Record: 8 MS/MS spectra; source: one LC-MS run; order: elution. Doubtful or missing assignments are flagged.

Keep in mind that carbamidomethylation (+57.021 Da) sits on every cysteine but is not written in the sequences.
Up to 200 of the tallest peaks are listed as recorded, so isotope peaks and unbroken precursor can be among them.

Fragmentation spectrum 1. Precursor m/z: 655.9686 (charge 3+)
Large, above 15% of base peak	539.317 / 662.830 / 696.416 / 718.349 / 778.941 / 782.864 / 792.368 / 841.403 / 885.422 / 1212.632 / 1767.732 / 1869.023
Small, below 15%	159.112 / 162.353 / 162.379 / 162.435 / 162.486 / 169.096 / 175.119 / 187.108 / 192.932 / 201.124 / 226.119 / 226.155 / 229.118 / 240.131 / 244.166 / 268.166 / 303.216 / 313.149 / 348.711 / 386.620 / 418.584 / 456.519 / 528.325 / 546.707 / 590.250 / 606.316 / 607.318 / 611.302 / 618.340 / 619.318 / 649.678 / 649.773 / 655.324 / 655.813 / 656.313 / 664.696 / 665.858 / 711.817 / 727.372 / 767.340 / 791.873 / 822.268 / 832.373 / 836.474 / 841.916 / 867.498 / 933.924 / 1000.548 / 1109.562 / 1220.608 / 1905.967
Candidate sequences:
1. VSVEESQGSEAS(ph)PAGARPK (high, 95%)
Peak labels: 159.112 (a2), 169.096 (b2-H2O), 187.108 (b2), 226.119 (PAG internal), 226.155 (y2-H2O), 244.166 (y2), 268.166 (b3-H2O), 348.711 (y7++), 528.325 (y5), 619.318 (y13-H3PO4++), 662.830 (y14-H3PO4++), 696.416 (y7), 711.817 (y14++), 767.340 (y15-H2O++), 791.873 (y16-H3PO4++), 836.474 (y9-H3PO4), 841.403 (y17-H3PO4++), 933.924 (y18++), 1109.562 (y12-H3PO4)

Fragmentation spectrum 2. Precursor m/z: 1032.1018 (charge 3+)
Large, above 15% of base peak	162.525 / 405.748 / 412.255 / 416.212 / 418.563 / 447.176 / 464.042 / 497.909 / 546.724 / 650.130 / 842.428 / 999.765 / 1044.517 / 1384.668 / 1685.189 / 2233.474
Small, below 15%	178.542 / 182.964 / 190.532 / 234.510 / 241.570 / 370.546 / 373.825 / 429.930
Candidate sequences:
1. TEEGHT(ph)PNHEGGGPTEPNETTPLTDPDGK (very low, 30%)
2. T(ph)EEGHTPNHEGGGPTEPNETTPLTDPDGK (very low, 25%)
3. something else (low, 45%)
Peak labels (first sequence): 416.212 (y4), 842.428 (y8), 1044.517 (y10), 1384.668 (y13)

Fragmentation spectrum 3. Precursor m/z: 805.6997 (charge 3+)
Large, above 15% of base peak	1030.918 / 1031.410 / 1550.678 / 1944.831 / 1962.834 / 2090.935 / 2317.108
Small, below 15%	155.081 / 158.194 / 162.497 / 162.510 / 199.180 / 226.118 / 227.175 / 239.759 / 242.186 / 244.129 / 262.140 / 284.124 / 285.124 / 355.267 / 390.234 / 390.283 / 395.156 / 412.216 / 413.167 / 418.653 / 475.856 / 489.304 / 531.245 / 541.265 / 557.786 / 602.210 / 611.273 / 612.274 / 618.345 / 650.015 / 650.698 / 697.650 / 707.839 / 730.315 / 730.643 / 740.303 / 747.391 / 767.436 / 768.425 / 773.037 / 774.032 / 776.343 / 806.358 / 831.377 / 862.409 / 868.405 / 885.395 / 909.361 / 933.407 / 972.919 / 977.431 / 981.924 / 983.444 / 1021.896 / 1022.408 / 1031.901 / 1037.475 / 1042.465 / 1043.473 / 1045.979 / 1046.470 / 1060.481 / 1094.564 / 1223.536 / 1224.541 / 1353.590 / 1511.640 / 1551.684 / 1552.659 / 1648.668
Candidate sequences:
1. LLKPGEEPTEYT(ph)DDEEVKDK (very high, 99%)
Peak labels: 155.081 (PG internal), 199.180 (a2), 227.175 (b2), 242.186 (LK internal), 244.129 (y2-H2O), 262.140 (y2), 284.124 (PGE internal), 285.124 (PGE internal M+1), 355.267 (b3), 390.234 (y3), 412.216 (KPGE internal), 413.167 (PGEE internal), 489.304 (y4), 612.274 (y10-H3PO4++), 618.345 (y5), 730.315 (y18+++), 747.391 (y6), 767.436 (b7), 773.037 (prec-H3PO4+++), 862.409 (y7), 933.407 (y16-H3PO4++), 977.431 (y8), 981.924 (y17-H3PO4++), 1021.896 (y17-H2O++), 1022.408 (y17-NH3++), 1030.918 (y17++), 1045.979 (y18-H3PO4++), 1060.481 (y9-H3PO4), 1094.564 (b10), 1223.536 (y10-H3PO4), 1224.541 (y10-H3PO4 M+1), 1550.678 (y13-H3PO4), 1551.684 (y13-H3PO4 M+1), 1648.668 (y13), 1962.834 (y17-H3PO4), 2090.935 (y18-H3PO4)

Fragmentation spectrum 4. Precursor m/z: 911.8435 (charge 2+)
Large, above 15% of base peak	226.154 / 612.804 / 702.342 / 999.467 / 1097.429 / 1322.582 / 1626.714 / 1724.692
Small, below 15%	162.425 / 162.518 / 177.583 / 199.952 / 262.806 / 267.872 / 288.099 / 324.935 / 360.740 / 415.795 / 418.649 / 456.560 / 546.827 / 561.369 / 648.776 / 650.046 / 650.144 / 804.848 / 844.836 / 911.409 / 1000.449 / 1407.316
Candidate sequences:
1. S(ph)MSDPKPMS(ph)PTAEER (moderate, 75%)
2. SMS(ph)DPKPMS(ph)PTAEER (very low, 10%)
Peak labels (first sequence): 288.099 (b3-H3PO4), 612.804 (y11-H3PO4++), 702.342 (y6), 999.467 (y9-H3PO4), 1097.429 (y9), 1322.582 (y11)

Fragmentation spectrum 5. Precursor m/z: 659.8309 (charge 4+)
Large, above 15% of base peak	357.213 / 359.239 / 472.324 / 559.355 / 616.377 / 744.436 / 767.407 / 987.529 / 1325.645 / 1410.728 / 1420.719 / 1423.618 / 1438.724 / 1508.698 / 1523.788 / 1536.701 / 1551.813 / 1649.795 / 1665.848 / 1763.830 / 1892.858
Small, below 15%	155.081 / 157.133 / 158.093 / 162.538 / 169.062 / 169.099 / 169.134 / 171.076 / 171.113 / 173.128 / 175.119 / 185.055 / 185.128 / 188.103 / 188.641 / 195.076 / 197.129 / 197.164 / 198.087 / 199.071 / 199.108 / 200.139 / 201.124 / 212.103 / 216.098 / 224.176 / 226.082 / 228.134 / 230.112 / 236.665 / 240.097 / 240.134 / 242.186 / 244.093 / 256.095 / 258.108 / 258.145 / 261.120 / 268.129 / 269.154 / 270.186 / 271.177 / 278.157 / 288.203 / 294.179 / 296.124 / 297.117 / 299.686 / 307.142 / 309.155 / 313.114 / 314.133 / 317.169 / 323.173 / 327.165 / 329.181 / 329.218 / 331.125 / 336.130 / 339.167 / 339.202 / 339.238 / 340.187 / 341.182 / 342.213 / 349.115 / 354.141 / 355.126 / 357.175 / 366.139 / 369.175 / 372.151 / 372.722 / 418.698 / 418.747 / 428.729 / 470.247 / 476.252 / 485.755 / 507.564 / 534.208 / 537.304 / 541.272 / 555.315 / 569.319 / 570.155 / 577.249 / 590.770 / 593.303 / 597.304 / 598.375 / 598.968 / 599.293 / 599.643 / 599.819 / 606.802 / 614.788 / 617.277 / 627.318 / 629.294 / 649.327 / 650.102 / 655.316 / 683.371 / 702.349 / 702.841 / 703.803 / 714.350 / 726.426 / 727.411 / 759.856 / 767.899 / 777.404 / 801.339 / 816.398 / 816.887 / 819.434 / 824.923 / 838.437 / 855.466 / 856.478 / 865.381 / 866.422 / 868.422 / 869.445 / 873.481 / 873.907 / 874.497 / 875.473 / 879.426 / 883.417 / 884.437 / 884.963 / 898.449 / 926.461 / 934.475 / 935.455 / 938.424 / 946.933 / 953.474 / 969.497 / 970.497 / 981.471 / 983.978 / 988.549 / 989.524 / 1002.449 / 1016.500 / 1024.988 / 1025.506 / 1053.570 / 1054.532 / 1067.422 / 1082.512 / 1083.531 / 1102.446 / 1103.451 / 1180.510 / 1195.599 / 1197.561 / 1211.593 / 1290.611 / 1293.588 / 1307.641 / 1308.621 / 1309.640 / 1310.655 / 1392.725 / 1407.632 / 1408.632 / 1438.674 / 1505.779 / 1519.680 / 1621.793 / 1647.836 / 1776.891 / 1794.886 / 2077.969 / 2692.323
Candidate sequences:
1. KLDPTQSS(ph)SRENLLNEQGSIALR (low, 45%)
2. KLDPTQSSS(ph)RENLLNEQGSIALR (very low, 35%)
3. KLDPTQS(ph)SSRENLLNEQGSIALR (very low, 15%)
Peak labels (first sequence): 157.133 (IA-CO internal), 158.093 (y1-NH3), 171.113 (PT-CO internal), 173.128 (SI-CO internal), 175.119 (y1), 185.128 (IA internal), 188.103 (QS-CO internal), 198.087 (QS-H2O internal), 199.108 (PT internal), 200.139 (NL-CO internal), 201.124 (SI internal), 212.103 (TQ-H2O internal), 216.098 (QS internal), 224.176 (b2-H2O), 226.082 (EN-H2O internal), 228.134 (NL internal), 230.112 (TQ internal), 236.665 (y4++), 240.097 (EQ-H2O internal), 240.134 (GSI-H2O internal), 242.186 (b2), 244.093 (EN internal), 258.108 (EQ internal), 258.145 (GSI internal), 269.154 (b5-H2O++), 271.177 (y2-NH3), 278.157 (b5++), 288.203 (y2), 296.124 (DPT-H2O internal), 299.686 (y6-H2O++), 309.155 (PTQ-H2O internal), 314.133 (DPT internal), 327.165 (PTQ internal), 329.181 (GSIA internal), 329.218 (a3), 339.167 (ENL-H2O internal), 339.202 (b3-H2O), 340.187 (b3-NH3), 342.213 (y3-NH3), 354.141 (NEQ-H2O internal), 357.175 (ENL internal), 357.213 (b3), 359.239 (y3), 372.151 (NEQ internal), 372.722 (y7++), 428.729 (y8-NH3++), 472.324 (y4), 485.755 (y9-NH3++), 537.304 (b5-H2O), 555.315 (b5), 559.355 (y5), 590.770 (b10++), 616.377 (y6), 683.371 (b6), 703.803 (b12-NH3++), 726.426 (y7-H2O), 727.411 (y7-NH3), 744.436 (y7), 759.856 (b13-H2O++), 816.398 (b14-H2O++), 816.887 (b14-NH3++), 855.466 (y8-H2O), 873.481 (y8), 873.907 (b15-NH3++), 884.963 (y16-H3PO4++), 926.461 (b9-H3PO4), 938.424 (b16-NH3++), 946.933 (b16++), 970.497 (y9-NH3), 987.529 (y9), 1002.449 (b17-NH3++), 1211.593 (b11-H3PO4), 1325.645 (b12-H3PO4), 1423.618 (b12), 1438.724 (b13-H3PO4), 1519.680 (b13-NH3), 1536.701 (b13), 1551.813 (b14-H3PO4), 1621.793 (a14), 1649.795 (b14), 1665.848 (b15-H3PO4), 1763.830 (b15), 1794.886 (b16-H3PO4), 1892.858 (b16), 2077.969 (b18)

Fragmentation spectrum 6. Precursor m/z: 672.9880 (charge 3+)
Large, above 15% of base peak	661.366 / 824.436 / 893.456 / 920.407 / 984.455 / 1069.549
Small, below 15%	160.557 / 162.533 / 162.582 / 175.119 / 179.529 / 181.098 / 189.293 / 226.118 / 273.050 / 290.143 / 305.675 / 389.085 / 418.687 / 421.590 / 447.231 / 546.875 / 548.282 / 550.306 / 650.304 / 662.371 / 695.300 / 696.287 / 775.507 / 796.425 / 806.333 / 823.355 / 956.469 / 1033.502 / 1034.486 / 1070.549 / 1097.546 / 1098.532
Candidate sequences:
1. RLYDLYCLPQFEEDR (very high, 99%)
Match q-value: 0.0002
Peak labels: 175.119 (y1), 226.118 (PQ internal), 290.143 (y2), 548.282 (b4), 661.366 (b5), 662.371 (b5 M+1), 695.300 (y5), 806.333 (y6-NH3), 823.355 (y6), 824.436 (b6), 920.407 (y7), 956.469 (a7), 984.455 (b7), 1033.502 (y8), 1069.549 (a8), 1070.549 (a8 M+1), 1097.546 (b8)

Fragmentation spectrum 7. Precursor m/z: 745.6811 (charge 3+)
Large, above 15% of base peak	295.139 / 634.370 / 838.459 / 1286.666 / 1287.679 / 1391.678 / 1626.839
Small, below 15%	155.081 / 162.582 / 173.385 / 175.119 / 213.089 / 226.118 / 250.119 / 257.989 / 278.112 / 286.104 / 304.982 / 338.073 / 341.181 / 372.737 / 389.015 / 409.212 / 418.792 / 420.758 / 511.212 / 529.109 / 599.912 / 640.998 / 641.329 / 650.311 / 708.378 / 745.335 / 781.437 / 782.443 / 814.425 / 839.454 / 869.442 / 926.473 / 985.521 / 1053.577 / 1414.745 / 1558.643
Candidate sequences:
1. SES(ph)PQPDKPGFFGFGFVGVR (moderate, 70%)
2. S(ph)ESPQPDKPGFFGFGFVGVR (very low, 20%)
Peak labels (first sequence): 155.081 (PG internal), 175.119 (y1), 213.089 (PD internal), 226.118 (PQ internal), 286.104 (b3-H3PO4), 341.181 (PDK internal), 511.212 (b5-H3PO4), 634.370 (y6), 650.311 (b12-H3PO4++), 781.437 (y7), 782.443 (y7 M+1), 838.459 (y8), 869.442 (y16-NH3++), 926.473 (y17++), 985.521 (y9), 1286.666 (y12), 1287.679 (y12 M+1), 1414.745 (y13), 1626.839 (y15)

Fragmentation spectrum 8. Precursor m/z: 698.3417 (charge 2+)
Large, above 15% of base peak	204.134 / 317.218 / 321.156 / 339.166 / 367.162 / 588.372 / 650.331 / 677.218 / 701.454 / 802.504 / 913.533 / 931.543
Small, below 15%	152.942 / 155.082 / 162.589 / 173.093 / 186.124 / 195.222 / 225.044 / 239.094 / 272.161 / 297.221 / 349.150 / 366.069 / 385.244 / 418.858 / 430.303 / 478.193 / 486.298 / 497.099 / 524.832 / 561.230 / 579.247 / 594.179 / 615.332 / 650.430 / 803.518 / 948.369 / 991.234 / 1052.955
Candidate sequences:
1. (pyro)-QS(ph)SVETLSALIGK (low, 60%)
2. (pyro)-QSS(ph)VETLSALIGK (low, 40%)
Peak labels (first sequence): 186.124 (y2-H2O), 204.134 (y2), 272.161 (LSA internal), 317.218 (y3), 366.069 (b3), 367.162 (b4-H3PO4), 385.244 (LSAL internal), 430.303 (y4), 588.372 (y6), 594.179 (b5), 677.218 (b6-H2O), 701.454 (y7), 802.504 (y8), 913.533 (y9-H2O), 931.543 (y9), 948.369 (b9-H2O)

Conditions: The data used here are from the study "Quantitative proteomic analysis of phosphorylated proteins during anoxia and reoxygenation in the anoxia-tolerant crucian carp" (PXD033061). Sample from Carassius carassius. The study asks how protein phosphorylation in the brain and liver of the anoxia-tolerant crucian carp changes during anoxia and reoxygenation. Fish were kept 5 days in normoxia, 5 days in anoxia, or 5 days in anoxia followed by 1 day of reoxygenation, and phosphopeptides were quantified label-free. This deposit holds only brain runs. Brain tissue lysed, acetone-precipitated, reduced, alkylated and trypsin-digested; phosphopeptides enriched on TiO2; nano-LC C18 50 cm, 180 min gradient; Q Exactive data-dependent top-10 HCD, label-free quantitation. The sample: material: brain; extract: phosphopeptides (TiO2 enrichment). The enzyme used for digestion was trypsin. Acquisition instrument: Q Exactive.